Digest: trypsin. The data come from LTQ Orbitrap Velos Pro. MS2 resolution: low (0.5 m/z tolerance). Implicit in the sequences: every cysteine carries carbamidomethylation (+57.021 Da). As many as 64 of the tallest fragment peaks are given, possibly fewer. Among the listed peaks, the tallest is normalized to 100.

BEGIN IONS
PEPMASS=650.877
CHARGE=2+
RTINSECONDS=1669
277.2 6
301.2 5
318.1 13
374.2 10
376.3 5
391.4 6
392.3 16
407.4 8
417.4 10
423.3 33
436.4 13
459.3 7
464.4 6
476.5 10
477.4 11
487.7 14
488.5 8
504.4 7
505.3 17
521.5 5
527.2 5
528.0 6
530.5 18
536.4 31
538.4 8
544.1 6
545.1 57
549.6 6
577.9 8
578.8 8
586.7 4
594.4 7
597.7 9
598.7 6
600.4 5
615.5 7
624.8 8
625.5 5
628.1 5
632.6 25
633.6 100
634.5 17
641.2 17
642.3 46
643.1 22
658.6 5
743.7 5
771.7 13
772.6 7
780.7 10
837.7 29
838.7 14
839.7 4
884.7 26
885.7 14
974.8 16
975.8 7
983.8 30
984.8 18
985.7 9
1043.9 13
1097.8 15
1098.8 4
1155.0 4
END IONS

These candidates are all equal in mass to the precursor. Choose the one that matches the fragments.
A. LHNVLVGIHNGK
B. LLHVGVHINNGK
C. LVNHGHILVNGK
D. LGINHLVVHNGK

LVNHGHILVNGK, listed as C. Matched b and y ions stand at 11 for A, 10 for B, 20 for C and 9 for D.

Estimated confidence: almost certain, 99%
Fragment assignments:
- 301.2: y3-NH3
- 417.4: y4
- 436.4: a4
- 464.4: b4
- 504.4: b5-NH3
- 521.5: b5
- 530.5: y5
- 545.1: y10++
- 625.5: y6-H2O
- 642.3: precursor-H2O++
- 658.6: b6
- 771.7: b7
- 772.6: b7 isotope
- 780.7: y7
- 837.7: y8
- 838.7: y8 isotope
- 884.7: b8
- 885.7: b8 isotope
- 974.8: y9
- 975.8: y9 isotope
- 983.8: b9
- 984.8: b9 isotope
- 1097.8: b10
- 1098.8: b10 isotope